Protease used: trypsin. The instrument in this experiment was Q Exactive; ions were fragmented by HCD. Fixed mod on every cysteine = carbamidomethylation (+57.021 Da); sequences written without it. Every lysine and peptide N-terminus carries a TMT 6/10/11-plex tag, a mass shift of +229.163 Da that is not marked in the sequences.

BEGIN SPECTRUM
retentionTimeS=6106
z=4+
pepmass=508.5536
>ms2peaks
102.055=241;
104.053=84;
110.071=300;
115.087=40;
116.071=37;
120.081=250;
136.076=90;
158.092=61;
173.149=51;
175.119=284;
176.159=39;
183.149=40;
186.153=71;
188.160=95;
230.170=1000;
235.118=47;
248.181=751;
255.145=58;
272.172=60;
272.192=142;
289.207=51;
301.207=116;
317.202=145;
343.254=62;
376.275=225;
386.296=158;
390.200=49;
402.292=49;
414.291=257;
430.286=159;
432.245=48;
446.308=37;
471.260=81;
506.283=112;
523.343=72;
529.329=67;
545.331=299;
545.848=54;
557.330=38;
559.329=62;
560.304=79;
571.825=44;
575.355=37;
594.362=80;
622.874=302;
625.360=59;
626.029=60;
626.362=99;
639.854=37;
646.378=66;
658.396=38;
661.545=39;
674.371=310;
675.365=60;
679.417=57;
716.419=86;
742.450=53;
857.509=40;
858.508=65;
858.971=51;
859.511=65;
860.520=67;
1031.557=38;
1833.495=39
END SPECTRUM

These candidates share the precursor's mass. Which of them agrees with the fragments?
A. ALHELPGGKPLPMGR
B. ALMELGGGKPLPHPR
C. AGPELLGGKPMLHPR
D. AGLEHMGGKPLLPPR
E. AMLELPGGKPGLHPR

Candidate B: ALMELGGGKPLPHPR. Match counts for b and y ions: 3 for A, 12 for B, 3 for C, 4 for D and 9 for E.

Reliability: secure
Fragment assignments: 230.170: whole tag, 674.371: b4, 622.874: y10 2+, 110.071: imm. H, 545.331: b3, 175.119: y1, 414.291: b2, 102.055: imm. E, 386.296: a2, 301.207: b1, 506.283: y4, 716.419: y6, 104.053: imm. M, 594.362: y9 2+, 529.329: int(GGGK), 646.378: a4, 158.092: y1-NH3, 272.172: y2, 255.145: y2-NH3, 679.417: y11 2+, 658.396: b9 2+